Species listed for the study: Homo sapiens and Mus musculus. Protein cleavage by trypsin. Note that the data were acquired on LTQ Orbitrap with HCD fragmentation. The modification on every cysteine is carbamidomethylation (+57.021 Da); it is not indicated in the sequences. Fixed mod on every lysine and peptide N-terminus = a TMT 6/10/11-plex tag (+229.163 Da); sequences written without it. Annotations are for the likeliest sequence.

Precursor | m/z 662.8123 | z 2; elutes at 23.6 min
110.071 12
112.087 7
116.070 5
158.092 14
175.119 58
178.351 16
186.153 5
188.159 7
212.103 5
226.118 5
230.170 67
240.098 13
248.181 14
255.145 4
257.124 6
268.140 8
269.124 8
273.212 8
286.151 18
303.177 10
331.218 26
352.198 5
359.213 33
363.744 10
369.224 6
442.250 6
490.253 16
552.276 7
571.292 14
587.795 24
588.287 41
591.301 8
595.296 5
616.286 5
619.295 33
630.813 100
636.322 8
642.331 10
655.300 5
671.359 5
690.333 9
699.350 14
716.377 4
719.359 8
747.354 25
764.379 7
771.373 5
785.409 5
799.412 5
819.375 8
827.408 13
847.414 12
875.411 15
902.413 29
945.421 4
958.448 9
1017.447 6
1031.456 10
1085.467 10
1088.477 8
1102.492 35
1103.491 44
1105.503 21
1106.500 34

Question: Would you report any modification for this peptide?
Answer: Yes; oxidation on M6.

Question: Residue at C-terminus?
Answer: It is arginine (R).

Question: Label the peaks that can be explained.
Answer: 175.119 = y1 | 303.177 = y2 | 359.213 = b1 | 490.253 = b2 | 619.295 = b3 | 747.354 = b4 | 875.411 = b5 | 158.092 = y1-NH3 | 286.151 = y2-NH3 | 642.331 = y5-CH4SO | 771.373 = y6-CH4SO | 902.413 = y7-CH4SO | 958.448 = b6-CH4SO | 331.218 = a1 | 591.301 = a3 | 719.359 = a4 | 847.414 = a5 | 630.813 = precursor-CH4SO^2 | 112.087 = imm R-NH3 | 230.170 = whole tag

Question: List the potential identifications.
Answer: EMEQQM[+15.9949]QR
Reliability: secure

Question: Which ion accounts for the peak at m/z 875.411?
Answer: m/z 875.411 is assigned as b5, that is, the first 5 residues (EMEQQ), charge 1+.

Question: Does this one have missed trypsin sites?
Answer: None present.